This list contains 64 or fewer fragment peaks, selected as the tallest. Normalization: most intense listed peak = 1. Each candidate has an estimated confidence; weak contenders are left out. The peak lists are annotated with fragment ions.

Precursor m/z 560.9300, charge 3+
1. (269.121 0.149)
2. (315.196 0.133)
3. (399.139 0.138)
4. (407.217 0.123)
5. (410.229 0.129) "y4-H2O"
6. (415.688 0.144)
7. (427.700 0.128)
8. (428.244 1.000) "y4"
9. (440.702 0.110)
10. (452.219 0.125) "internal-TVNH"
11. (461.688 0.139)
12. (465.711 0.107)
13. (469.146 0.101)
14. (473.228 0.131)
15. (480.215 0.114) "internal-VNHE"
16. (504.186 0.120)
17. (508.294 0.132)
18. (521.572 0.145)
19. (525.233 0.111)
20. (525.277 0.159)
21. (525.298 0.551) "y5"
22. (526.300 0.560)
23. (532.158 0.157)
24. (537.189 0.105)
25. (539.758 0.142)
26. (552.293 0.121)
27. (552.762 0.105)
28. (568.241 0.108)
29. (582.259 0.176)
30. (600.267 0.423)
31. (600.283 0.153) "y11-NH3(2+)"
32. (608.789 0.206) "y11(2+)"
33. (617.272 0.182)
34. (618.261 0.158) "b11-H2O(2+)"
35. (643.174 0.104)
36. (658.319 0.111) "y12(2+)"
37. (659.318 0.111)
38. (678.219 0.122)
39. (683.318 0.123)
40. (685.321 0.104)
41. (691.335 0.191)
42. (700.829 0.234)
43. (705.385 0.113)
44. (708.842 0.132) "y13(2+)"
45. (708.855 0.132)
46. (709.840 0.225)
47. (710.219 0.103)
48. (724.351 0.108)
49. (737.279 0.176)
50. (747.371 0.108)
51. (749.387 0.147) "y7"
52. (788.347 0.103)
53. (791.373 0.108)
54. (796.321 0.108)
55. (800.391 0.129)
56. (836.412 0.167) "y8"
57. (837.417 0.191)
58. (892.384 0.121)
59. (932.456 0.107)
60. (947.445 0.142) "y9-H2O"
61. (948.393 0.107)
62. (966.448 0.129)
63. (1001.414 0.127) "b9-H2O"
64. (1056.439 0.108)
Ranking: {"TYTVNHESSHPPPSK": "near certain"}
Chemical formula: C73H109N21O25
Calculated monoisotopic mass: 1679.7903 Da
Neutral mass: 1679.768 Da
Order taken from the database: T1-Y2, N5-E7, S9-H10, P12-K15

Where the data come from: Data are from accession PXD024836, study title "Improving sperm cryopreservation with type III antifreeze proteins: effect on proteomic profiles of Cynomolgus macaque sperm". Sample conditions: organism: Macaca fascicularis; material: sperm. Protease for the digest: trypsin. The instrument used was timsTOF Pro.